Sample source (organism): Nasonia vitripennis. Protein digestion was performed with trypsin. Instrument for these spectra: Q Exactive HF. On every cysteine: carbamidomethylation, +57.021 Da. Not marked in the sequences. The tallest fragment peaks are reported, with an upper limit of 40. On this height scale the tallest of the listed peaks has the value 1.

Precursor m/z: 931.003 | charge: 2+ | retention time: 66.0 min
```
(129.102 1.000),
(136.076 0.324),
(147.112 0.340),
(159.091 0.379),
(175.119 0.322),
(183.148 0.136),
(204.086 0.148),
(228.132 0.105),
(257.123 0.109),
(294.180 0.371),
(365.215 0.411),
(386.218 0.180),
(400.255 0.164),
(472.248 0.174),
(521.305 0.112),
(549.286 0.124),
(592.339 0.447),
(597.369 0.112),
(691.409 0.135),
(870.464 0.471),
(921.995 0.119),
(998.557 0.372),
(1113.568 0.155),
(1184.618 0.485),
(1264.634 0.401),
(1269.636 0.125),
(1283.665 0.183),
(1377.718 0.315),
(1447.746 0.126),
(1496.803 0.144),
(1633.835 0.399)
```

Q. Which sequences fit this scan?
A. KVAGGALEDSELVAGVAFK - 90%

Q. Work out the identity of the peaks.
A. 129.102 [y1-H2O] | 592.339 [y6] | 365.215 [y3] | 1264.634 [y12] | 1633.835 [y17] | 294.180 [y2] | 147.112 [y1] | 1377.718 [y13] | 691.409 [y7] | 921.995 [p-H2O^2] | 521.305 [y5] | 597.369 [b7] | 257.123 [int. AGGA] | 228.132 [int. VAG]

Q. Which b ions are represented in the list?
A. b7.

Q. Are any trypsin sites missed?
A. It contains 1, located after K1.

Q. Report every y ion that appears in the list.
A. y1, y2, y3, y5, y6, y7, y12, y13 and y17.

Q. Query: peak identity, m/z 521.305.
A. m/z 521.305, ion y5, the last 5 residues (GVAFK), charge 1+.